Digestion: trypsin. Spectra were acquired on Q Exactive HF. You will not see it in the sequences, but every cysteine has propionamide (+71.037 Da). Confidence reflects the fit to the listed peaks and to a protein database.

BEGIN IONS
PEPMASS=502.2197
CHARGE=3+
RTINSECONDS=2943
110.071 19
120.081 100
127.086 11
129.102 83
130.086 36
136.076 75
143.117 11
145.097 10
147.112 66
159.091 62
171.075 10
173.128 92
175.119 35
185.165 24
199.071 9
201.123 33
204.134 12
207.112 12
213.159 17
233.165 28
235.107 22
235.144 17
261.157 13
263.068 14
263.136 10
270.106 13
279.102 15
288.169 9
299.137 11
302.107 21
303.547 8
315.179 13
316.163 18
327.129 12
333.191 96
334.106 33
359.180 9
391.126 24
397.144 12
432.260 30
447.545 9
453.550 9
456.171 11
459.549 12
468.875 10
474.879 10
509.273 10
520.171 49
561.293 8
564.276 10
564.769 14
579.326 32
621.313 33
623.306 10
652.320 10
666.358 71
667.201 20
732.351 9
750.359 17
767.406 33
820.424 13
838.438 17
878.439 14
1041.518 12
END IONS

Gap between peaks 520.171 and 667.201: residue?
Delta = 147.030; match: methionine (M) with oxidation (residue mass 147.035).

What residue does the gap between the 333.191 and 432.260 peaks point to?
Delta = 99.069; match: valine (V) (residue mass 99.068).

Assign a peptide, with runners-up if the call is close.
M[Oxidation]DQEM[Oxidation]ATSFVWK
Conf.: very strong

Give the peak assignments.
120.081,immonium F
129.102,y1-H2O
130.086,y1-NH3
147.112,y1
159.091,immonium W
199.071,b2-CH4SO
207.112,internal-SF-CO
235.107,internal-SF
263.068,b2
315.179,y2-H2O
316.163,y2-NH3
327.129,b3-CH4SO
333.191,y2
391.126,b3
432.260,y3
456.171,b4-CH4SO
520.171,b4
579.326,y4
666.358,y5
667.201,b5
767.406,y6
820.424,y7-H2O
838.438,y7